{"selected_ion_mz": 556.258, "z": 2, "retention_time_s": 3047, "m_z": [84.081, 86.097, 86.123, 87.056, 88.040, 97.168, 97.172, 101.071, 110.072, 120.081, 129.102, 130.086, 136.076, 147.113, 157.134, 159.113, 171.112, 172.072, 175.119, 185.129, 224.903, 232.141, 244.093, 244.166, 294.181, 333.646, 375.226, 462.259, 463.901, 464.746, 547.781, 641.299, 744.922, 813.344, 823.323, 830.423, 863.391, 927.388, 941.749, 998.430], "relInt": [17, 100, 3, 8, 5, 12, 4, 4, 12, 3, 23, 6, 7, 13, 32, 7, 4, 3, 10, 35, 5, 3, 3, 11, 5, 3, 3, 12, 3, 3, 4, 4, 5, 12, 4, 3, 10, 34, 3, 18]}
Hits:
#1 IANGDM(ox)EAFK [near certain]
Modified residues: oxidation on M6
Elemental formula: C47H74N12O17S
Monoisotopic mass: 1110.5016 Da
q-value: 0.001
Source protein: Rho GTPase-activating protein 190 (RhoGAPp190, Q9VX32)
Taxon: Drosophila melanogaster
Stretches of unproven order: G4-D5, M6-A8
Matched peaks:
84.081  Imm-K-17
86.097  Imm-L/I
87.056  Imm-N
88.040  Imm-D
120.081  Imm-F
129.102  y1-18
130.086  y1-17
147.113  y1
157.134  a2
172.072  int NG
185.129  b2
294.181  y2
641.299  y5
813.344  y7
863.391  y8-64
927.388  y8
998.430  y9

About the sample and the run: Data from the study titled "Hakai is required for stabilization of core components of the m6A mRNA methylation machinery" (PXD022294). Taxon: Drosophila melanogaster. The enzyme used for digestion was trypsin. The measurements used Q Exactive Plus as the mass spectrometer and HCD for fragmentation.